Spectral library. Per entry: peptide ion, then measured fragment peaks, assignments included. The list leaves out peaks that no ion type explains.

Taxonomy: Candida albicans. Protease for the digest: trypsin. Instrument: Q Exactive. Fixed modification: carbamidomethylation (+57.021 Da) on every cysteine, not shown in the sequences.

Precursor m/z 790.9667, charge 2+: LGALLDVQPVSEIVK
129.10 (7) <y1-H2O>
147.11 (4) <y1>
171.11 (21) <b2>
185.13 (4) <internal-AL>
197.13 (10) <internal-PV>
199.18 (5) <internal-LL-CO>
227.18 (4) <internal-LL>
242.15 (68) <b3>
246.18 (5) <y2>
327.24 (28) <a4>
330.17 (6) <internal-SEI>
342.20 (9) <internal-LLD>
343.16 (4) <internal-DVQ>
355.23 (31) <b4>
359.26 (6) <y3>
413.20 (13) <internal-PVSE>
456.25 (6) <internal-LDVQ>
526.29 (21) <internal-PVSEI>
575.34 (21) <y5>
583.34 (7) <b6>
625.36 (8) <internal-PVSEIV>
771.46 (100) <y7>
881.51 (10) <y8-H2O>
882.50 (43) <y8-NH3>
899.52 (19) <y8>
998.59 (30) <y9>
1113.61 (82) <y10>
1226.70 (52) <y11>
Estimated confidence: 0.99

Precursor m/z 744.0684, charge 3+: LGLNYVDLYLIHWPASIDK
171.11 (17) <b2>
228.14 (16) <internal-LN>
229.12 (13) <internal-DL>
250.12 (25) <internal-NY-CO>
262.14 (18) <y2>
278.11 (15) <internal-NY>
285.16 (15) <internal-GLN>
448.22 (15) <internal-GLNY>
462.25 (13) <y4>
484.24 (13) <internal-PASID>
630.35 (100) <y6>
785.91 (15) <y13^2>
816.44 (48) <y7>
953.49 (100) <y8>
1066.57 (50) <y9>
1179.65 (66) <y10>
1342.71 (37) <y11>
1455.82 (17) <y12>
Estimated confidence: 0.99

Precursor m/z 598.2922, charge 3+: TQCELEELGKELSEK
129.10 (63) <y1-H2O>
130.09 (10) <y1-NH3>
147.11 (18) <y1>
403.17 (14) <internal-CEL>
605.32 (12) <y5>
637.84 (19) <y11^2>
773.87 (12) <y13-NH3^2>
790.44 (62) <y7>
903.51 (17) <y8>
1032.57 (16) <y9>
1161.61 (21) <y10>
1563.76 (100) <y13>
Estimated confidence: 0.99